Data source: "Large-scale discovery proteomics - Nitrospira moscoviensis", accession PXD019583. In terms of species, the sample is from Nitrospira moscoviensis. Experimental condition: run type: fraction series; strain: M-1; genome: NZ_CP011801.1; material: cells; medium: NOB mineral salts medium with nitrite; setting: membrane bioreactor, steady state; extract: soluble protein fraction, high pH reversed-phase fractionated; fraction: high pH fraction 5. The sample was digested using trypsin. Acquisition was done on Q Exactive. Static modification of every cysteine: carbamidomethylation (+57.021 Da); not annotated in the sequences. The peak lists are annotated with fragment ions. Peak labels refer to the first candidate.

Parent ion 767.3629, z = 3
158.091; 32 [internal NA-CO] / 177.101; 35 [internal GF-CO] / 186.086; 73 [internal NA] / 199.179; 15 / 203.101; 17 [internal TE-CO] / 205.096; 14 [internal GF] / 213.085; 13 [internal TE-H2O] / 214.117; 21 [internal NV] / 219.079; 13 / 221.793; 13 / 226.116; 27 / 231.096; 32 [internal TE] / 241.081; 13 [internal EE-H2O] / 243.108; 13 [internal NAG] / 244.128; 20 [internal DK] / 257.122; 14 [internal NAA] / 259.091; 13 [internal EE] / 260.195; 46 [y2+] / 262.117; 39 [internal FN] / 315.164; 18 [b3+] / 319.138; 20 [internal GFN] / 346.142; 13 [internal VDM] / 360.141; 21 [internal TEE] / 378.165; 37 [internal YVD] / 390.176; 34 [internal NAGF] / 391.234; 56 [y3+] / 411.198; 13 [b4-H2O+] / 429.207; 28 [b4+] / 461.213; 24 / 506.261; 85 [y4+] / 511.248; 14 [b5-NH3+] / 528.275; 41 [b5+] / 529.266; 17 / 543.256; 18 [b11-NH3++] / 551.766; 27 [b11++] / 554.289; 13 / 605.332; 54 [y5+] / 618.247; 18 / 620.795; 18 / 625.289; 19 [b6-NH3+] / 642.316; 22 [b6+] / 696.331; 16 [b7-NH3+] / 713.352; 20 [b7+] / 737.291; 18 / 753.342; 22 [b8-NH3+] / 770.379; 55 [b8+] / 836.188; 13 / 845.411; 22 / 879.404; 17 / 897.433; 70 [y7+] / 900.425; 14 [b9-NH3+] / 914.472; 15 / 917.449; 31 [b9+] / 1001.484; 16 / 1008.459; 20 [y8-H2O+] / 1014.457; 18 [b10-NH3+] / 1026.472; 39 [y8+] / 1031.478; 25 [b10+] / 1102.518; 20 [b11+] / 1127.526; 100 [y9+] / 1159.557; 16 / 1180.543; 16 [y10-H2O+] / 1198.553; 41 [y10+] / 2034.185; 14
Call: ADKNVNAGFNAATEEYVDMIK
Assignment confidence: secure
PTMs: none
Chemical formula: C99H154N26O35S
Error: -5.3 ppm
Source protein: Chaperonin GroEL (groEL, A0A0K2G9S5)
Precursor neutral mass: 2299.067 Da